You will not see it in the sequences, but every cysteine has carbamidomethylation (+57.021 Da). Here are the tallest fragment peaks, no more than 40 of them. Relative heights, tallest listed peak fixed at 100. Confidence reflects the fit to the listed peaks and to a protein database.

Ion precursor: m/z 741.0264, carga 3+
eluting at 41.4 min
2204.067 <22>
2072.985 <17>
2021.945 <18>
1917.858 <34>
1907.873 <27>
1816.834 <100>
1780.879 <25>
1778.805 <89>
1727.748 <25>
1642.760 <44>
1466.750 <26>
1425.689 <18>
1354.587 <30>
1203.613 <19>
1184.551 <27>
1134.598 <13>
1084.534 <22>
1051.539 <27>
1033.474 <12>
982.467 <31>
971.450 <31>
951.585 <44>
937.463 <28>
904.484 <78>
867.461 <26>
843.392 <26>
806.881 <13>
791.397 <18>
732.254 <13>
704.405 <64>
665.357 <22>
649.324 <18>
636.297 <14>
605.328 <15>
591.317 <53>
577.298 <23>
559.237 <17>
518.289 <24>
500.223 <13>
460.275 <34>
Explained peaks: 460.275 -> y_4 | 591.317 -> y_5 | 605.328 -> b_5 | 704.405 -> y_6 | 806.881 -> b_14-18(2+) | 867.461 -> y_7 | 1184.551 -> y_10 | 1354.587 -> b_12 | 1727.748 -> y_15-18
Ranked matches:
- SKLFEETTTDSDYLMAIEK [good]
Modifications: none
Molecular formula: C97H153N21O36S
Calculated mass: 2220.0508 Da
Precursor mass error: +3.0 ppm
Intensity explained: 24%
Backbone bonds with an ion: 6 of 18
Species: Flavobacterium johnsoniae

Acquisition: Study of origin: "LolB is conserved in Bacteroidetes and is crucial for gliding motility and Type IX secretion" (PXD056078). The analysed material came from Flavobacterium johnsoniae. Proteins were cut into peptides with trypsin. Instrument used: timsTOF Pro.